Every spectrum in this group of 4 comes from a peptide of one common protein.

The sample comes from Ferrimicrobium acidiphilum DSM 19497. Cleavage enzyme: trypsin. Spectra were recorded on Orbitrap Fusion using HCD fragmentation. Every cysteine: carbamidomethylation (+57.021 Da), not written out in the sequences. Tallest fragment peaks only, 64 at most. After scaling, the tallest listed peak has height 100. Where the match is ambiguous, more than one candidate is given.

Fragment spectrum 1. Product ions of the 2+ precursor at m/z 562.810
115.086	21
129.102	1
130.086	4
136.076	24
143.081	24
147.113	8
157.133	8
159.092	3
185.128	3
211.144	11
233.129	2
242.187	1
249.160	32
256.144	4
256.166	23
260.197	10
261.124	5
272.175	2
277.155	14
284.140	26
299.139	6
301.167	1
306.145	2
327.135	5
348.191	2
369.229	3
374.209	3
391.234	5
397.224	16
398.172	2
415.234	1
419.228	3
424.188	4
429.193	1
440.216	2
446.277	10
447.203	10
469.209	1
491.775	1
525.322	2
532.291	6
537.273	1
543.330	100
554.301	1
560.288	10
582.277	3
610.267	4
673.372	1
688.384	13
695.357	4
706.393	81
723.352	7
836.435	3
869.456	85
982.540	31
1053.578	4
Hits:
1) AALYYPWIK: confident, 99%
Assignments: 147.113 [y1], 260.197 [y2], 446.277 [y3], 543.330 [y4], 706.393 [y5], 869.456 [y6], 982.540 [y7], 491.775 [y7++], 1053.578 [y8], 143.081 [b2], 256.166 [b3], 419.228 [b4], 129.102 [y1-H2O], 130.086 [y1-NH3], 242.187 [y2-H2O], 525.322 [y4-H2O], 115.086 [a2], 391.234 [a4], 554.301 [precursor-NH3++], 157.133 [int. AL-CO], 185.128 [int. AL], 233.129 [int. YP-CO], 249.160 [int. LY-CO], 256.144 [int. PW-CO], 261.124 [int. YP], 277.155 [int. LY], 284.140 [int. PW], 299.139 [int. YY-CO], 327.135 [int. YY], 348.191 [int. ALY], 397.224 [int. PWI], 424.188 [int. YYP], 440.216 [int. LYY], 447.203 [int. YPW], 537.273 [int. LYYP], 560.288 [int. YPWI], 610.267 [int. YYPW], 136.076 [immonium Y], 159.092 [immonium W]

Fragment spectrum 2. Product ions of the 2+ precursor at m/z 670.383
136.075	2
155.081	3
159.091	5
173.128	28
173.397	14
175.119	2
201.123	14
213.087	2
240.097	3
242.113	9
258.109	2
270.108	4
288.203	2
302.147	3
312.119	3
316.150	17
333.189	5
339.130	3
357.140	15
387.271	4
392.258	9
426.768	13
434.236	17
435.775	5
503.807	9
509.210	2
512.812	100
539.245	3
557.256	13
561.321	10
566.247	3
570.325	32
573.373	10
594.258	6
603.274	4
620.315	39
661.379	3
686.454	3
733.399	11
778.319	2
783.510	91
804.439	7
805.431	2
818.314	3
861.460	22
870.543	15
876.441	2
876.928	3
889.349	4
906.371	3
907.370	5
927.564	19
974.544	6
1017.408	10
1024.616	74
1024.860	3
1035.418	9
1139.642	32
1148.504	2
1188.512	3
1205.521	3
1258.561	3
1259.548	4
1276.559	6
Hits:
1) SIDPGSPISVVIR: confident, 99%
Assignments: 175.119 [y1], 288.203 [y2], 387.271 [y3], 573.373 [y5], 686.454 [y6], 783.510 [y7], 392.258 [y7++], 870.543 [y8], 435.775 [y8++], 927.564 [y9], 1024.616 [y10], 512.812 [y10++], 1139.642 [y11], 570.325 [y11++], 201.123 [b2], 316.150 [b3], 557.256 [b6], 426.768 [y8-H2O++], 503.807 [y10-H2O++], 561.321 [y11-H2O++], 539.245 [b6-H2O], 173.128 [a2], 661.379 [precursor-H2O++], 155.081 [int. PG], 213.087 [int. DP], 242.113 [int. PGS], 270.108 [int. DPG], 357.140 [int. DPGS]

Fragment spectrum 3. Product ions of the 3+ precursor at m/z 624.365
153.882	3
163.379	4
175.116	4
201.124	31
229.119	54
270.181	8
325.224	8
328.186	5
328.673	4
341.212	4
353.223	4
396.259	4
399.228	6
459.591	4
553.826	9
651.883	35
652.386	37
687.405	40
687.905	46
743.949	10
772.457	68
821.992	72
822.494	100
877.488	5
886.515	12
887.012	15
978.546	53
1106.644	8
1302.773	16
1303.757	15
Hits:
1) VEVGIAPVKPAEFVIFR: confident, 99%
Assignments: 175.116 [y1], 341.212 [y5++], 978.546 [y8], 1106.644 [y9], 553.826 [y9++], 1302.773 [y11], 651.883 [y11++], 687.405 [y12++], 743.949 [y13++], 772.457 [y14++], 821.992 [y15++], 886.515 [y16++], 229.119 [b2], 328.186 [b3], 201.124 [a2], 270.181 [int. VGI], 325.224 [int. PVK], 399.228 [int. EVGI], 652.386 [y11++ M+1], 687.905 [y12++ M+1], 822.494 [y15++ M+1], 887.012 [y16++ M+1]

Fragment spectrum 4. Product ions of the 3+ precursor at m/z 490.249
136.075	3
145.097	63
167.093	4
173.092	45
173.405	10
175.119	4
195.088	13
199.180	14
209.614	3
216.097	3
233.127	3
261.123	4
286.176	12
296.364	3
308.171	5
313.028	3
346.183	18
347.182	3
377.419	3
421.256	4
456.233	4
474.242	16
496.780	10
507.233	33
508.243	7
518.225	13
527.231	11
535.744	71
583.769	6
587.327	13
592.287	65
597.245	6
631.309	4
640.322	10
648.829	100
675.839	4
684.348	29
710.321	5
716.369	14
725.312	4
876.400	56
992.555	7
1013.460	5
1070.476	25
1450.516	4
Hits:
1) TALIGHCELQGNR: confident, 99%
Assignments: 175.119 [y1], 346.183 [y3], 474.242 [y4], 587.327 [y5], 716.369 [y6], 876.400 [y7], 1013.460 [y8], 507.233 [y8++], 1070.476 [y9], 535.744 [y9++], 592.287 [y10++], 648.829 [y11++], 684.348 [y12++], 173.092 [b2], 286.176 [b3], 456.233 [y4-H2O], 527.231 [y9-NH3++], 583.769 [y10-NH3++], 675.839 [y12-NH3++], 145.097 [a2], 167.093 [int. GH-CO], 195.088 [int. GH], 308.171 [int. IGH], 421.256 [int. LIGH]

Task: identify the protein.
Phage tail sheath protein (FEAC_28460, A0A0D8FR14).

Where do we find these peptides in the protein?
SIDPGSPISVVIR (122-134), TALIGHCELQGNR (272-284), AALYYPWIK (314-322), VEVGIAPVKPAEFVIFR (496-512).

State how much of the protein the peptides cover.
Together they cover 52 out of 521 residues (10%).